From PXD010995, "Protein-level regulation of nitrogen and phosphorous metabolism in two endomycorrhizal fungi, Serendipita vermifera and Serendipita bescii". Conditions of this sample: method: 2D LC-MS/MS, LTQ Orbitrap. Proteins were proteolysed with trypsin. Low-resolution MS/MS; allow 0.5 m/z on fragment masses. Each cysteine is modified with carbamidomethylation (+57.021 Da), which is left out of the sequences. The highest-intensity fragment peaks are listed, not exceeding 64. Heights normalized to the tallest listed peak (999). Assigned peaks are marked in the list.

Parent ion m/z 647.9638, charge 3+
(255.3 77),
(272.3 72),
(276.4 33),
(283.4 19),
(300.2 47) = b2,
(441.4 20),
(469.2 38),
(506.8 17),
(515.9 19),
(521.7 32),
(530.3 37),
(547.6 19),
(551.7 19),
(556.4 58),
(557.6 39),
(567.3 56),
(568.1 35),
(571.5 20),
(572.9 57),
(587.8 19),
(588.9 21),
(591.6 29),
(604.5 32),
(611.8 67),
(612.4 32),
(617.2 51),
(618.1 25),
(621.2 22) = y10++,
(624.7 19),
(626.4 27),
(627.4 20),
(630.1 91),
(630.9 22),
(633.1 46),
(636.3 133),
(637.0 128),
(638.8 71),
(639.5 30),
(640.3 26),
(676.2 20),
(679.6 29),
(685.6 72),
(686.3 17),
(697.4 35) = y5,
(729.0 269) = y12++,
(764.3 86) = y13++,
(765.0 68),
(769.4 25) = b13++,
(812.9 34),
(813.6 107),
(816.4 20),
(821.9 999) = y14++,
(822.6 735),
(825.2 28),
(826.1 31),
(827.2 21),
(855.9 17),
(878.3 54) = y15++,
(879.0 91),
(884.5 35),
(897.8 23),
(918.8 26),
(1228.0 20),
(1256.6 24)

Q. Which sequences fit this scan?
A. WLDASQEASKEEYEEK
Posterior probability: 99%

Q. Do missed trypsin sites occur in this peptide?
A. Missed sites: 1, after K10.